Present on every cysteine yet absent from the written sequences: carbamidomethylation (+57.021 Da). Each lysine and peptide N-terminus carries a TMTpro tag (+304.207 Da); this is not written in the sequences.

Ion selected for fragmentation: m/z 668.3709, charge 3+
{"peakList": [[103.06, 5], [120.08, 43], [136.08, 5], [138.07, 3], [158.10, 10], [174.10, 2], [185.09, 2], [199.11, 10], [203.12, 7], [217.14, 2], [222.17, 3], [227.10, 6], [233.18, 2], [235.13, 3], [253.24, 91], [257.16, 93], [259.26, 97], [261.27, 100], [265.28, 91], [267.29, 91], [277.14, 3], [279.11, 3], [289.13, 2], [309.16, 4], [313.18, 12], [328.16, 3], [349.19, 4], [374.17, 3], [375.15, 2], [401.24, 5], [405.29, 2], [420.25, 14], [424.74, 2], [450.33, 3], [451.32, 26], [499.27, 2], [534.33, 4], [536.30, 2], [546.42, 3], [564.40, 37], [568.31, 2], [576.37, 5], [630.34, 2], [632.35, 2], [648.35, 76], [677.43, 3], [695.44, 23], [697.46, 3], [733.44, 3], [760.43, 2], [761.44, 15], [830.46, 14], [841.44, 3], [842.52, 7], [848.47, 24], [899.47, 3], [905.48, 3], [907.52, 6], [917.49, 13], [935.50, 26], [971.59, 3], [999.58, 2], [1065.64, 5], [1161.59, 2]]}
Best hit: DIDISSPEFMIK - secure
Formula: C78[13C]14H149N15[15N]4O27S
Calculated monoisotopic mass: 2002.0942 Da
Mass error: -1.7 ppm
Backbone bonds with an ion: 9 of 11
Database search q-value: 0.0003
Measured neutral mass: 2002.091 Da
Residues the ladder does not order: I2-D3, P7-E8
Assigned peaks: 120.08 (immonium F) | 374.17 (int(PEF)) | 420.25 (b1+) | 451.32 (y1+) | 564.40 (y2+) | 630.34 (b3-H2O+) | 648.35 (b3+) | 677.43 (y3-H2O+) | 695.44 (y3+) | 733.44 (a4+) | 761.44 (b4+) | 830.46 (b5-H2O+) | 842.52 (y4+) | 848.47 (b5+) | 917.49 (b6-H2O+) | 935.50 (b6+) | 1161.59 (b8+)

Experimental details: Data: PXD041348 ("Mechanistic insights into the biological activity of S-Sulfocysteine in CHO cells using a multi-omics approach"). Source organism: Cricetulus griseus. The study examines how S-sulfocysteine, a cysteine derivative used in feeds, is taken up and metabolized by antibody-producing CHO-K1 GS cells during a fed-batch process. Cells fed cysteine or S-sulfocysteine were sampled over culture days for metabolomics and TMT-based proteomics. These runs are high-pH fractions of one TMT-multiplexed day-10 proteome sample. Sample conditions: run type: fraction series; strain: CHO-K1 GS; material: cells; extract: tryptic peptides, high pH reversed-phase fraction; fraction: fraction 2. The sample was digested using trypsin. The peptides were measured on timsTOF Pro.